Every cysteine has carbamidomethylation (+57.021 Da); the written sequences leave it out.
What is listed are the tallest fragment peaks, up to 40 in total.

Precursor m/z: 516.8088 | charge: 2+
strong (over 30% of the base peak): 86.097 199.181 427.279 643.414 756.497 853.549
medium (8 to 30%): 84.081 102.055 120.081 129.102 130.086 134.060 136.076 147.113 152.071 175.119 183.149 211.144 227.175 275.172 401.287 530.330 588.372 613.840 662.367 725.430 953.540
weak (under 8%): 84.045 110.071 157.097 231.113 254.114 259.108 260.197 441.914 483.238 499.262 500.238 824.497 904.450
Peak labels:
175.12,y_1 +R
401.29,y_3 +LI
530.33,y_4 +E
643.41,y_5 +I
756.50,y_6 +I
259.11,b_2-18
102.06,a_1
199.18,int II-28
227.18,int II
84.05,imm E-18
86.10,imm L/I
120.08,imm F
Best hit: [Acetyl]-SFIIELIR
Match confidence: almost certain
Calculated mass: 1031.6015 Da; Precursor mass error: +1.5 ppm; Matched intensity: 48%; Bonds covered: 5 of 7; Precursor neutral mass: 1031.603 Da

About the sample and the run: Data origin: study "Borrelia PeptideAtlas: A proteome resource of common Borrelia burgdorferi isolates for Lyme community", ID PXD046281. The sample was obtained from Borreliella burgdorferi. Sample conditions: run type: fraction series; strain: B31-5A4; extract: total proteome, high pH reversed-phase fractionation; fraction: fraction 8.